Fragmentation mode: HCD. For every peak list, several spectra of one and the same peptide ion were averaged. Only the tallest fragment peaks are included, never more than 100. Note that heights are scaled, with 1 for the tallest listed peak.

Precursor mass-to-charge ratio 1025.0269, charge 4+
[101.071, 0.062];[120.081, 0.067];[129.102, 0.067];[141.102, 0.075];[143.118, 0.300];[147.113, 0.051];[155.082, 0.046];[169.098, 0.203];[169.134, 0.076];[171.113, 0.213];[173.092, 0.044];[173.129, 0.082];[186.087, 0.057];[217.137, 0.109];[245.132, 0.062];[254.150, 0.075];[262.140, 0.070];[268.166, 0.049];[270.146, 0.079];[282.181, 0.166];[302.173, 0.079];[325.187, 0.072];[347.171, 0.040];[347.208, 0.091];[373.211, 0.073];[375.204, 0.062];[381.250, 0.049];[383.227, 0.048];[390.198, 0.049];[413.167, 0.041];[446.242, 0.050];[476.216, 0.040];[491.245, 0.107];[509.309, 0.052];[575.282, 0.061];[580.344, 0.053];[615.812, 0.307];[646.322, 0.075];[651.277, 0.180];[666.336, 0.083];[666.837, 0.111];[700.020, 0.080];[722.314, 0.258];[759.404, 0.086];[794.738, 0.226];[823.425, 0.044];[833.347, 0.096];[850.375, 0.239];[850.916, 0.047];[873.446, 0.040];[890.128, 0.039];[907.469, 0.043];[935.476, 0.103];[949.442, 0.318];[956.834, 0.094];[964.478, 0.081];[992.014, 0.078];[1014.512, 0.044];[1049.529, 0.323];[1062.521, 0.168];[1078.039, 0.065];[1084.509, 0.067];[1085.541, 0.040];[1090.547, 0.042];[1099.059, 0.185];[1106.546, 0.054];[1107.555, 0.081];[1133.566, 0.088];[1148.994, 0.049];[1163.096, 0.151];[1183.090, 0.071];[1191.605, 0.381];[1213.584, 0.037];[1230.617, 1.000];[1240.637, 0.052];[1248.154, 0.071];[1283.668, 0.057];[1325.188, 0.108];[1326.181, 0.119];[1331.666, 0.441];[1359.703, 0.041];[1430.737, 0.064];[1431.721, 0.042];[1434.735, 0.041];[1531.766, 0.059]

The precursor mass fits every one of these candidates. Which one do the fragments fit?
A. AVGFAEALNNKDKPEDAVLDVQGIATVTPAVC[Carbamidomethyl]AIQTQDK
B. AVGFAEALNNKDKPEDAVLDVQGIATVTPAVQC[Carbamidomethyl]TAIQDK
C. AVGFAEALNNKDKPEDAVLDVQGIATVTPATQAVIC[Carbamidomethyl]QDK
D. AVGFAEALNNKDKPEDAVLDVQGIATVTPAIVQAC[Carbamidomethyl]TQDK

Answer: D

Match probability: 99%
Ion assignments: [(1230.617, "b12"), (1331.666, "y12"), (1191.605, "b23++"), (1049.529, "b20++"), (949.442, "y8"), (615.812, "b12++"), (143.118, "a2"), (722.314, "y6"), (850.375, "y7"), (794.738, "b23+++"), (171.113, "b2"), (169.098, "internal-PA"), (1099.059, "b21++"), (651.277, "y5"), (1062.521, "y9"), (282.181, "internal-PAI"), (1163.096, "b22++"), (666.837, "y12++ iso1"), (1325.188, "b26-H2O++"), (491.245, "y4"), (935.476, "b18++"), (833.347, "y7-NH3"), (347.208, "a4"), (1133.566, "y10"), (759.404, "b8"), (666.336, "y12++"), (700.020, "b20+++"), (302.173, "internal-TVT"), (270.146, "internal-TPA"), (992.014, "b19++"), (646.322, "b7"), (141.102, "internal-PA-CO"), (373.211, "internal-ATVT"), (1183.090, "b23-NH3++"), (1248.154, "b24++"), (262.140, "y2"), (120.081, "imm. F"), (129.102, "y1-H2O"), (1430.737, "y13"), (375.204, "b4"), (101.071, "imm. Q"), (575.282, "b6"), (1531.766, "y14"), (1283.668, "b25++"), (186.087, "internal-QG"), (580.344, "internal-PAIVQA"), (509.309, "internal-PAIVQ"), (147.113, "y1"), (446.242, "b5"), (381.250, "internal-PAIV"), (390.198, "y3"), (383.227, "internal-TPAI"), (155.082, "internal-AT-H2O"), (173.092, "internal-AT"), (1090.547, "b21-NH3++"), (1431.721, "y13 iso1"), (413.167, "internal-PEDA"), (873.446, "b9"), (1213.584, "b12-NH3")]